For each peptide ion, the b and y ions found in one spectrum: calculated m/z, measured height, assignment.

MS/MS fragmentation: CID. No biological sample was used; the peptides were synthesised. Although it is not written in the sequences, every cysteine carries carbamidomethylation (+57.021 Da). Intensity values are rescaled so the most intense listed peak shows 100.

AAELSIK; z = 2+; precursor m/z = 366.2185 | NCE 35
-----
- 143.08 (31) b2;
- 147.11 (3) y1;
- 260.20 (2) y2;
- 272.12 (7) b3;
- 295.18 (2) y5 2+;
- 330.70 (2) y6 2+;
- 347.23 (9) y3;
- 385.21 (3) b4;
- 460.31 (19) y4;
- 472.24 (2) b5;
- 589.36 (100) y5;
- 660.39 (10) y6
-----

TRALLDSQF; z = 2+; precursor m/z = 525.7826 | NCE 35
-----
- 166.09 (26) y1;
- 258.16 (11) b2;
- 278.18 (2) b5 2+;
- 294.14 (11) y2;
- 329.19 (5) b3;
- 335.70 (5) b6 2+;
- 379.21 (21) b7 2+;
- 381.18 (21) y3;
- 442.28 (42) b4;
- 443.24 (100) b8 2+;
- 475.26 (1) y8 2+;
- 496.20 (31) y4;
- 555.36 (84) b5;
- 609.29 (19) y5;
- 670.39 (68) b6;
- 722.37 (4) y6;
- 757.42 (29) b7;
- 793.41 (11) y7;
- 885.48 (88) b8
-----

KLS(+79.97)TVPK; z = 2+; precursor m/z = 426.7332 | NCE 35
-----
- 147.11 (7) y1;
- 242.19 (11) b2;
- 244.17 (100) y2;
- 343.23 (3) y3;
- 409.18 (6) b3;
- 444.28 (8) y4;
- 510.23 (1) b4;
- 609.30 (56) b5;
- 611.28 (10) y5;
- 706.35 (3) b6;
- 724.36 (8) y6
-----

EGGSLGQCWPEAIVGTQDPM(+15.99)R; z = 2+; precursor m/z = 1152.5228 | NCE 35
-----
- 419.21 (15) y3;
- 534.23 (6) y4;
- 629.29 (2) b7;
- 662.29 (6) y5;
- 665.33 (1) y12 2+;
- 758.37 (3) y13 2+;
- 763.34 (6) y6;
- 789.32 (5) b8;
- 820.36 (58) y7;
- 838.38 (1) y14 2+;
- 902.41 (3) y15 2+;
- 919.43 (51) y8;
- 930.92 (12) y16 2+;
- 975.40 (13) b9;
- 987.46 (6) y17 2+;
- 1030.98 (5) y18 2+;
- 1032.51 (26) y9;
- 1059.49 (7) y19 2+;
- 1072.45 (3) b10;
- 1088.00 (7) y20 2+;
- 1103.55 (19) y10;
- 1201.49 (4) b11;
- 1232.59 (5) y11;
- 1272.53 (9) b12;
- 1329.65 (100) y12;
- 1385.62 (18) b13;
- 1484.68 (20) b14;
- 1515.73 (22) y13;
- 1541.71 (2) b15;
- 1642.75 (3) b16;
- 1675.76 (11) y14;
- 1770.81 (2) b17;
- 1803.82 (1) y15;
- 1860.84 (3) y16;
- 1885.84 (7) b18
-----

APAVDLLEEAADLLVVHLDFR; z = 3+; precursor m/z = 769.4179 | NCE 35
-----
- 240.13 (4) b3;
- 322.19 (41) y2;
- 339.20 (5) b4;
- 344.18 (3) y5 2+;
- 393.72 (2) y6 2+;
- 437.21 (6) y3;
- 443.25 (4) y7 2+;
- 454.23 (7) b5;
- 499.79 (5) y8 2+;
- 550.30 (8) y4;
- 556.33 (8) y9 2+;
- 567.31 (7) b6;
- 613.85 (6) y10 2+;
- 649.37 (5) y11 2+;
- 680.40 (11) b7;
- 684.89 (10) y12 2+;
- 687.36 (23) y5;
- 749.41 (14) y13 2+;
- 786.43 (27) y6;
- 809.44 (6) b8;
- 813.93 (44) y14 2+;
- 870.47 (50) y15 2+;
- 878.98 (7) b17 2+;
- 885.49 (22) y7;
- 927.01 (35) y16 2+;
- 935.52 (4) b18 2+;
- 938.48 (8) b9;
- 984.53 (100) y17 2+;
- 993.03 (58) b19 2+;
- 998.58 (12) y8;
- 1009.52 (7) b10;
- 1034.06 (46) y18 2+;
- 1066.57 (2) b20 2+;
- 1069.58 (60) y19 2+;
- 1080.56 (4) b11;
- 1111.66 (6) y9;
- 1118.10 (3) y20 2+;
- 1195.58 (14) b12;
- 1226.69 (4) y10;
- 1297.73 (2) y11;
- 1308.67 (8) b13;
- 1368.76 (1) y12;
- 1421.75 (6) b14;
- 1520.82 (2) b15
-----

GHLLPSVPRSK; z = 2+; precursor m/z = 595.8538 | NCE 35
-----
- 195.09 (10) b2;
- 308.17 (50) b3;
- 401.23 (3) b8 2+;
- 421.26 (40) b4;
- 487.30 (9) y4;
- 498.81 (1) y9 2+;
- 518.31 (1) b5;
- 522.80 (1) b10 2+;
- 567.34 (12) y10 2+;
- 586.37 (10) y5;
- 673.40 (2) y6;
- 704.41 (5) b7;
- 770.45 (100) y7;
- 883.54 (22) y8;
- 996.62 (14) y9
-----

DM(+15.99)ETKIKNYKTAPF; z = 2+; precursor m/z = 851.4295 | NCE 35
-----
- 263.14 (29) y2;
- 334.18 (4) y3;
- 392.11 (2) b3;
- 493.16 (6) b4;
- 563.32 (8) y5;
- 621.25 (4) b5;
- 634.32 (18) b10 2+;
- 655.88 (14) y11 2+;
- 684.85 (6) b11 2+;
- 720.40 (100) y12 2+;
- 726.38 (6) y6;
- 734.34 (12) b6;
- 768.89 (6) b13 2+;
- 793.92 (49) y13 2+;
- 840.43 (6) y7;
- 862.43 (4) b7;
- 968.52 (18) y8;
- 1081.60 (10) y9;
- 1139.54 (6) b9;
- 1209.70 (4) y10;
- 1267.64 (10) b10;
- 1310.75 (2) y11;
- 1368.68 (4) b11;
- 1439.79 (29) y12
-----